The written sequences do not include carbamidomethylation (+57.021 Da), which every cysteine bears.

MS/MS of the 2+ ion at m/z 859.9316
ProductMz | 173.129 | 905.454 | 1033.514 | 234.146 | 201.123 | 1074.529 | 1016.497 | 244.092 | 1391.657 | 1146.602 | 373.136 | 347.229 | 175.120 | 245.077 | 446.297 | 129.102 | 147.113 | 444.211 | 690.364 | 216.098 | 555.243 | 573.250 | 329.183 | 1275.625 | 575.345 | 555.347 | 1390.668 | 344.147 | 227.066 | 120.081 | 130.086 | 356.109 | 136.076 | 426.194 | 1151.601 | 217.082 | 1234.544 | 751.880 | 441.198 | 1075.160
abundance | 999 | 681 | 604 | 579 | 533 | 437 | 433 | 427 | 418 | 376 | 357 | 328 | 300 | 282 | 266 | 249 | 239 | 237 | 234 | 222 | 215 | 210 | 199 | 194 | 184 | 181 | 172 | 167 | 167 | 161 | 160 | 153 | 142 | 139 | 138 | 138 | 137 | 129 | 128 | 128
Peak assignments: 147.113 y(1), 234.146 y(2), 347.229 y(3), 446.297 y(4), 575.345 y(5), 690.364 y(6), 905.454 y(8), 1033.514 y(9), 1146.602 y(10), 1275.625 y(11), 1390.668 y(12), 201.123 b(2), 329.183 b(3), 444.211 b(4), 573.250 b(5), 129.102 y(1)-H2O, 130.086 y(1)-NH3, 1016.497 y(9)-NH3, 426.194 b(4)-H2O, 555.243 b(5)-H2O, 173.129 a(2), 216.098 internal-QS, 217.082 internal-DE-CO, 227.066 internal-DE-H2O, 244.092 internal-QD, 245.077 internal-DE, 344.147 internal-DEV, 373.136 internal-QDE
Call: SLQDEIQSQDEVISK [high, 99%]
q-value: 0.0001
Precursor neutral mass: 1717.849 Da

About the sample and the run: The runs appear to be proteomic (1 µg total) injections of what may be sand samples, possibly extracted with acetic acid. They fall into two groups (e1 and e2) with three runs each. Digestion was done with trypsin. Fragmentation: HCD.